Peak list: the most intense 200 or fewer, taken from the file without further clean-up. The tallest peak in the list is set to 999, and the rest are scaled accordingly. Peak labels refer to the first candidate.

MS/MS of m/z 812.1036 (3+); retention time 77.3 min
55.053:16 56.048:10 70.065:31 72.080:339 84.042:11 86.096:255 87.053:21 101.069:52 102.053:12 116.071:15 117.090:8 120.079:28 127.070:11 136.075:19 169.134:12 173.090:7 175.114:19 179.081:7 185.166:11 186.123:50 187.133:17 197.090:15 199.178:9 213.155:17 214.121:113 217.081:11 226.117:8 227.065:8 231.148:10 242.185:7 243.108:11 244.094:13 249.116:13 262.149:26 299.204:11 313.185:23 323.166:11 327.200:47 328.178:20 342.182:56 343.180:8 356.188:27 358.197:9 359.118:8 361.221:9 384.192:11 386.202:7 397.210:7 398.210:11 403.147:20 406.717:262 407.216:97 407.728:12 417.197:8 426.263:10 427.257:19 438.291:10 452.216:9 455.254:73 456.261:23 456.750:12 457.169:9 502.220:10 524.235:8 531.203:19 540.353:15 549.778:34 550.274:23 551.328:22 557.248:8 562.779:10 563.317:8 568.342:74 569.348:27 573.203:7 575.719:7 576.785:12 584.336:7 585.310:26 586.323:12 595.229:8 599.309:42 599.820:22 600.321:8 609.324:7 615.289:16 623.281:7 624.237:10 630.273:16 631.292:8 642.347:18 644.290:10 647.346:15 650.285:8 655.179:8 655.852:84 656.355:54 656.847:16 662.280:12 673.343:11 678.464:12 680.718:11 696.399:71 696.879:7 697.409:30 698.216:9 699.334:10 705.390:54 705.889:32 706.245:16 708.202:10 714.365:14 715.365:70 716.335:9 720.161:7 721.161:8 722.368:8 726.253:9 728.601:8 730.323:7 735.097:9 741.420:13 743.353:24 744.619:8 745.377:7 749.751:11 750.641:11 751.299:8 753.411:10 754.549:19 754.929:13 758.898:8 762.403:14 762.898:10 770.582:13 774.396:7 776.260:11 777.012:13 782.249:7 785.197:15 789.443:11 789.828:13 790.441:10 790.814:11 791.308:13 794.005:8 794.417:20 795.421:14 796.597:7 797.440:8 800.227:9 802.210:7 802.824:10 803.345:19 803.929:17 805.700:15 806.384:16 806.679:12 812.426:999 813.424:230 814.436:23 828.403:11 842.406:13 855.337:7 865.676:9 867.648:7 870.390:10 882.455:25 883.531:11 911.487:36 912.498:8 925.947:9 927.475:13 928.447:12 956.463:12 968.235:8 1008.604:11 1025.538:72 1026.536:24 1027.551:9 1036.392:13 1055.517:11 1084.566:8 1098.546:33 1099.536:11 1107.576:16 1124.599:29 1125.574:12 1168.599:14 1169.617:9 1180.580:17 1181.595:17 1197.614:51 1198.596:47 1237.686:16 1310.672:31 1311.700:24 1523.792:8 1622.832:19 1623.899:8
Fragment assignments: immonium P = 70.065 | immonium V = 72.080 | immonium L/I = 86.096 | immonium Q = 101.069 | immonium E = 102.053 | y1+ = 175.114 | a2+ = 186.123 | b2-NH3+ = 197.090 | b2+ = 214.121 | internal TD = 217.081 | internal PQ = 226.117 | internal NQ = 243.108 | y2+ = 262.149 | internal VNV = 313.185 | internal IVN = 327.200 | b3+ = 342.182 | internal NQL = 356.188 | y3+ = 361.221 | internal GETD = 403.147 | y7++ = 406.717 | y7++ iso1 = 407.216 | b4+ = 455.254 | b4+ iso1 = 456.261 | b5-NH3+ = 551.328 | b5+ = 568.342 | b5+ iso1 = 569.348 | b6+ = 696.399 | y6+ = 715.365 | b7+ = 753.411 | y7-H2O+ = 794.417 | y7-H2O+ iso1 = 795.421 | b8+ = 882.455 | y8+ = 911.487 | y8+ iso1 = 912.498 | y9+ = 1025.538 | y9+ iso1 = 1026.536 | b10+ = 1098.546 | y10-NH3+ = 1107.576 | y10+ = 1124.599 | b11-NH3+ = 1180.580 | b11+ = 1197.614 | y11+ = 1237.686 | b12+ = 1310.672 | b14+ = 1523.792
Match: VNQLLQGETDVIVNVPPQEVSR - secure, 99%
Molecular formula: C105H176N30O36
Mass error: +1.1 ppm
Explained intensity: 41%
Cleavages seen: 17 of 21
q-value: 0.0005
Species: Haloferax mediterranei
Measured neutral mass: 2433.289 Da
Order not shown by the fragments: V1-N2, T9-D10, P17-E19

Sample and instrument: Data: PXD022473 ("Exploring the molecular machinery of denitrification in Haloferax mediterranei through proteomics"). The sample was sourced from Haloferax mediterranei ATCC 33500. Sample conditions: strain: R-4 (ATCC 33500); material: membrane fraction (detergent micelles); genotype: wild type; treatment: anaerobic with 50 mM nitrate (denitrifying); time: 6 days anaerobic incubation; medium: 20% salt water with 0.5% yeast extract; extract: Triton X-100 solubilised membrane proteins; method: reversed-phase peptide LC, positive ESI QTOF, Auto MS/MS. Protein digestion was performed with trypsin. Fragmentation mode: CID.